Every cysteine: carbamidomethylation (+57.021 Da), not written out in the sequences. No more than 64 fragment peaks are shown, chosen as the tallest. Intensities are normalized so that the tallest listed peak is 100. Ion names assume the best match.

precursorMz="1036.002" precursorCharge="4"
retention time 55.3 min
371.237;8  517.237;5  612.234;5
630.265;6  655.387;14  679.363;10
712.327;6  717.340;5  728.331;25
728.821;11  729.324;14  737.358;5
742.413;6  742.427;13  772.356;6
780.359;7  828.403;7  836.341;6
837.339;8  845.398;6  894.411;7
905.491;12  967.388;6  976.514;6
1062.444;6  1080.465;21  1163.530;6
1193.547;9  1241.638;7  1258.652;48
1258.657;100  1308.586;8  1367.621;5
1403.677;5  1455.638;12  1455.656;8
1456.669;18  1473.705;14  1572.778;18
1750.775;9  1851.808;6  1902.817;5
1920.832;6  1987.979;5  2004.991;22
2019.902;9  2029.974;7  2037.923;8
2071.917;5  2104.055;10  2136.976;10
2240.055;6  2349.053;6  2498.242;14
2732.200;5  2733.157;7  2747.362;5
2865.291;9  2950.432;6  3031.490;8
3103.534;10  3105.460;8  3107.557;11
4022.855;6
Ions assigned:
371.24 → y3
655.39 → y6
742.43 → y7
905.49 → y8
976.51 → y9
1258.65 → y12
679.36 → y13++
2004.99 → y19
2104.06 → y20
836.34 → b8
967.39 → b9
1080.47 → b10
1193.55 → b11
1308.59 → b12
1750.78 → b17
1851.81 → b18
2037.92 → b20
2136.98 → b21
1241.64 → y12-NH3
1987.98 → y19-NH3
1062.44 → b10-H2O
1920.83 → b19-H2O
2019.90 → b20-H2O
2865.29 → b28-H2O
517.24 → PANAY internal
Candidates:
- NGTFEASEMILDSPSNGTSVVGNNNFTVPANAYSGNLPVR, probability 90%
Mods: none; Elemental formula: C177H274N50O63S; Calculated mass: 4139.9495 Da; Protein's organism: Chryseobacterium nematophagum; Neutral mass: 4139.979 Da; Residues whose order the peaks leave open: N1-E8, S13-G17, S19-V20, G22-T27, P29-N31, G35-L37, P38-R40

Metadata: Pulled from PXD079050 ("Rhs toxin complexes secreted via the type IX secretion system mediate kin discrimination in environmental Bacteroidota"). Source organism: Chryseobacterium nematophagum. The sample: material: culture supernatant (secreted proteins); genotype: wild type; time: overnight culture; extract: TCA precipitation. Digest: trypsin. For these measurements the instrument was timsTOF HT.